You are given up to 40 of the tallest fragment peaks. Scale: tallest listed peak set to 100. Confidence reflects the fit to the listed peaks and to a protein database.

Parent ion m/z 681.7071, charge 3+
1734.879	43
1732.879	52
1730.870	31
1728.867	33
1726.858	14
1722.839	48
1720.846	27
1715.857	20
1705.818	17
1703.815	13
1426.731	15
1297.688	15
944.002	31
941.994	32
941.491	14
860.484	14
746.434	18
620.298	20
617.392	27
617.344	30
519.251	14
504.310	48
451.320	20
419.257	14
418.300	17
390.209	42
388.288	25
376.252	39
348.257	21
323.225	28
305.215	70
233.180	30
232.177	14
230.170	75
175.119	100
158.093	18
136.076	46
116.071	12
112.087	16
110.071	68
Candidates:
#1 [TMTpro]-AQLENMK[TMTpro]TESQR: secure, 99%
Formula: C73[13C]14H149N21[15N]4O28S | Monoisotopic mass: 2042.1076 Da | Error: -4.0 ppm | Explained intensity: 39% | Organism: Homo sapiens | Residues the ladder does not order: M6-K7, S10-Q11
Peak assignments: imm. R-NH3 at 112.087; y(1)-NH3 at 158.093; y(1) at 175.119; whole tag at 305.215; a(1) at 348.257; b(1) at 376.252; y(3) at 390.209; b(2) at 504.310; y(4) at 519.251; b(3) at 617.392; y(5) at 620.298; b(4) at 746.434; b(5) at 860.484; y(8) at 1297.688; y(9) at 1426.731

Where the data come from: Species sampled: Homo sapiens. Sample details: strain: LNCaP; material: nuclear lysate. Cleavage enzyme: trypsin. Fragmentation was carried out by HCD, with Orbitrap Exploris 480 as the instrument.